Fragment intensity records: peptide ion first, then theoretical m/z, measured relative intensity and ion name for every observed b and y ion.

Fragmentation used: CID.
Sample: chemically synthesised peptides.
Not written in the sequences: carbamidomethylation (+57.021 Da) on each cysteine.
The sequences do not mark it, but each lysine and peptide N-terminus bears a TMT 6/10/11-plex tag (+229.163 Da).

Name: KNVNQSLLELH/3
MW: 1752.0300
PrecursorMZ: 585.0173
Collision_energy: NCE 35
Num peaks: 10
269.161 40 y2+
400.773 10 b3++
457.795 20 b4++
521.824 30 b5++
565.340 60 b6++
621.882 140 b7++
678.424 220 b8++
742.945 999 b9++
799.488 500 b10++
800.539 150 b3+

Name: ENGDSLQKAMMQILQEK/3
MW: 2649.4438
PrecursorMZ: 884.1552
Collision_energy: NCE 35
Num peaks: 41
317.192 14 y3++
359.213 128 b1+
376.276 614 y1+
430.276 14 y5++
473.256 171 b2+
505.318 214 y2+
530.277 86 b3+
559.826 29 y7++
625.346 29 y8++
633.377 300 y3+
645.304 685 b4+
660.865 43 y9++
665.872 371 b8++
701.391 500 b9++
732.336 100 b5+
746.461 514 y4+
766.911 571 b10++
832.431 528 b11++
839.493 243 y10++
845.420 143 b6+
859.545 257 y5+
896.460 457 b12++
903.523 128 y11++
953.002 457 b13++
960.065 57 y12++
973.479 100 b7+
987.604 200 y6+
1003.581 999 y13++
1009.544 442 b14++
1061.094 57 y14++
1073.574 257 b15++
1089.605 300 y15++
1118.644 214 y7+
1138.095 457 b16++
1146.626 342 y16++
1249.685 228 y8+
1320.722 128 y9+
1330.737 14 b8+
1401.774 29 b9+
1677.980 14 y10+
1791.913 29 b12+

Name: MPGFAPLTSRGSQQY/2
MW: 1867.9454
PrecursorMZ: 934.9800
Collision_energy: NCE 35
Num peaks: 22
361.211 412 b1+
515.285 41 b3+
568.788 10 y10++
644.358 72 b10++
662.353 196 b4+
672.868 21 b11++
706.352 21 y13++
733.390 258 b5+
754.878 237 y14++
780.414 82 b13++
825.385 51 y7+
830.443 72 b6+
844.443 268 b14++
943.527 21 b7+
1039.517 21 y9+
1044.575 31 b8+
1131.607 21 b9+
1136.569 525 y10+
1207.607 165 y11+
1354.675 41 y12+
1411.696 41 y13+
1508.749 999 y14+

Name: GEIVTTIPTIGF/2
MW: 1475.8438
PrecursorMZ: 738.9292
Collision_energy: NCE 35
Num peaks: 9
336.192 10 y3+
534.292 759 y5+
628.387 130 b4+
647.376 60 y6+
729.434 40 b5+
830.482 30 b6+
849.472 20 y8+
943.566 999 b7+
1141.667 20 b9+

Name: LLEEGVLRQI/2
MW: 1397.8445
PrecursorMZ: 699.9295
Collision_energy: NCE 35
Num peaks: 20
260.160 20 y2+
314.711 100 y5++
343.254 270 b1+
407.743 10 y7++
416.262 30 y3+
456.338 200 b2+
472.264 30 y8++
528.806 70 y9++
529.346 80 y4+
570.353 999 b8++
585.381 330 b3+
628.414 40 y5+
685.436 310 y6+
714.424 240 b4+
771.445 80 b5+
814.478 180 y7+
870.513 160 b6+
943.521 120 y8+
983.597 100 b7+
1056.605 150 y9+

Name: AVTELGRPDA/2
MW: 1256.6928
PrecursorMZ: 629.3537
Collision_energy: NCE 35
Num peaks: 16
301.207 70 b1+
302.135 60 y3+
400.276 70 b2+
458.236 10 y4+
479.254 340 y9++
501.323 60 b3+
515.257 20 y5+
527.316 10 b8++
584.830 999 b9++
630.366 30 b4+
743.450 70 b5+
757.384 20 y7+
800.472 50 b6+
858.432 70 y8+
956.573 10 b7+
957.500 70 y9+

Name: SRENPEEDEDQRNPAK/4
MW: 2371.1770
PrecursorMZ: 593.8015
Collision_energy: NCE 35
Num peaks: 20
301.677 10 b3++
358.698 30 b4++
376.276 20 y1+
407.224 10 b5++
447.313 10 y2+
471.746 999 b6++
529.301 40 y7++
536.267 40 b7++
544.366 90 y3+
552.939 10 y12+++
572.266 90 b12+++
602.346 10 b3+
610.280 50 b13+++
651.336 30 y9++
658.409 110 y4+
666.310 20 b15+++
715.815 879 b10++
716.389 759 b4+
779.845 10 b11++
828.905 40 y12++

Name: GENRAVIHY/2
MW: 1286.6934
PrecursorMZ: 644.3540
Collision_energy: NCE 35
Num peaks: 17
319.140 90 y2+
343.693 20 b4++
379.211 20 b5++
416.234 90 b2+
428.746 70 b6++
432.224 30 y3+
485.288 110 b7++
530.277 20 b3+
531.293 30 y4+
553.817 999 b8++
602.330 30 y5+
686.378 30 b4+
757.415 10 b5+
758.431 10 y6+
856.484 70 b6+
872.474 100 y7+
969.568 160 b7+

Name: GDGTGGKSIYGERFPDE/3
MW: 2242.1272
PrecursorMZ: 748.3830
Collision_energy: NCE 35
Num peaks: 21
360.140 154 y3+
402.219 692 b2+
507.209 154 y4+
516.298 307 b7++
560.288 307 b4+
616.356 538 b9++
617.309 154 b5+
663.310 307 y5+
674.331 77 b6+
697.888 461 b10++
726.398 154 b11++
790.920 538 b12++
792.352 231 y6+
842.431 231 y13++
849.374 231 y7+
868.970 77 b13++
921.465 999 y15++
942.504 77 b14++
978.979 154 y16++
1012.437 307 y8+
1212.553 77 y10+

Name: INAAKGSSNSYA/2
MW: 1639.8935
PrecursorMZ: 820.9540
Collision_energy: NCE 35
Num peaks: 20
343.254 110 b1+
457.297 120 b2+
507.329 60 b6++
528.334 120 b3+
550.845 110 b7++
594.361 120 b8++
599.371 110 b4+
628.257 20 y6+
651.383 420 b9++
694.899 919 b10++
776.430 999 b11++
956.629 120 b5+
1013.651 30 b6+
1042.537 160 y8+
1100.683 30 b7+
1113.574 140 y9+
1184.611 80 y10+
1187.715 20 b8+
1298.654 300 y11+
1301.758 10 b9+